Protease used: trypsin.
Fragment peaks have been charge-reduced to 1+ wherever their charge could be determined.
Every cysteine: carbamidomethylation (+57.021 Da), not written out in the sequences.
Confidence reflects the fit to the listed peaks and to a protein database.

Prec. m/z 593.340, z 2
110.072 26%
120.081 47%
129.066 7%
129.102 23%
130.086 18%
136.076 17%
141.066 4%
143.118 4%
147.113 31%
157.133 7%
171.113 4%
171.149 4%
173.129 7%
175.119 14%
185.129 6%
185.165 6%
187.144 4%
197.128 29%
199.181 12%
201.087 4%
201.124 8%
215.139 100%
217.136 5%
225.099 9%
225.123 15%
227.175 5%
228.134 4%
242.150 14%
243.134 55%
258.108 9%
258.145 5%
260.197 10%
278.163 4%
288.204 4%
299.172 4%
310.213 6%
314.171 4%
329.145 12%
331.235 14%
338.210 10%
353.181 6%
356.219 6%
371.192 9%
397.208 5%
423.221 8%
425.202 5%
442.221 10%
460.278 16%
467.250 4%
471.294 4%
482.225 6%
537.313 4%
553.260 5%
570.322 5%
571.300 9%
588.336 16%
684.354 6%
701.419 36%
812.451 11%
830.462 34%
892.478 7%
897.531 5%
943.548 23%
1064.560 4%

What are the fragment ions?
147.113 is y1 | 260.197 is y2 | 331.235 is y3 | 460.278 is y4 | 588.336 is y5 | 701.419 is y6 | 830.462 is y7 | 943.548 is y8 | 243.134 is b2 | 356.219 is b3 | 129.102 is y1-H2O | 130.086 is y1-NH3 | 570.322 is y5-H2O | 812.451 is y7-H2O | 225.123 is b2-H2O | 338.210 is b3-H2O | 467.250 is b4-H2O | 215.139 is a2 | 157.133 is internal AI-CO | 185.129 is internal AI | 199.181 is internal LL-CO | 201.087 is internal EA | 227.175 is internal LL | 242.150 is internal LQ | 258.108 is internal QE | 314.171 is internal EAI | 329.145 is internal QEA | 353.181 is internal ELQ-H2O | 371.192 is internal ELQ

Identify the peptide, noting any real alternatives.
ELLELQEAIK (99%)

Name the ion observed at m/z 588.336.
The peak at m/z 588.336 is y5: the last 5 residues (QEAIK), charge 1+.

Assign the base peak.
That's a2 at m/z 215.139, in other words the first 2 residues (EL), charge 1+, minus CO.